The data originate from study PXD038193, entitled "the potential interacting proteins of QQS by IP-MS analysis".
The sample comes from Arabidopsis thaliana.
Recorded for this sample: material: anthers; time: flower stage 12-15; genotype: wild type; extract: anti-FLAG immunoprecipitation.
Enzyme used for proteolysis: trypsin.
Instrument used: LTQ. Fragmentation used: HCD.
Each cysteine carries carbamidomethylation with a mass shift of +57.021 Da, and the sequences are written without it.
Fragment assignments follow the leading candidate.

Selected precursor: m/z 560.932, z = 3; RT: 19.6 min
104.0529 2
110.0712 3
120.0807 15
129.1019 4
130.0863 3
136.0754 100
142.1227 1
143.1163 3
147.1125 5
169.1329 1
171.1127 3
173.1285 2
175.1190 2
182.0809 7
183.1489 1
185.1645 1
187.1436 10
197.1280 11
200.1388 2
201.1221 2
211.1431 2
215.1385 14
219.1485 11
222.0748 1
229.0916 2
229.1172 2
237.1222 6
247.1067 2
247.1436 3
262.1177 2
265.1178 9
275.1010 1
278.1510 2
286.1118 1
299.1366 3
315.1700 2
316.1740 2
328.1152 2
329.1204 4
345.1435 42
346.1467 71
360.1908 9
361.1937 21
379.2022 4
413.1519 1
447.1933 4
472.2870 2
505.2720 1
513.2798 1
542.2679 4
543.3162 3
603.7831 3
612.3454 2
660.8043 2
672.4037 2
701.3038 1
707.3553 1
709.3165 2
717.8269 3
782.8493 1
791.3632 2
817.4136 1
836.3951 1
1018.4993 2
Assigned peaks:
y1 +K	147.1125
y2 +M	278.1510
y3 +T	379.2022
y7	817.4136
y9 +SN	1018.4993
y11++ +GM	603.7831
y12++ +N	660.8043
y13++ +N	717.8269
y14++ +F	791.3632
b2 +VF	247.1436
y1-H2O	129.1019
y1-NH3	130.0863
y13-NH3++	709.3165
y14-NH3++	782.8493
a2	219.1485
imm(M)	104.0529
imm(H)	110.0712
imm(F)	120.0807
Peptide call: VFNNGMSNHSTITMK
Chance of being right: 99%
PTMs: none
Theoretical neutral mass: 1679.7760 Da
Share of listed intensity explained: 15%
Bond coverage: 9 of 14
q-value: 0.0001
Observed mass: 1679.774 Da
Order not fixed by the main ion series: G5-M6, S7-N8, H9-I12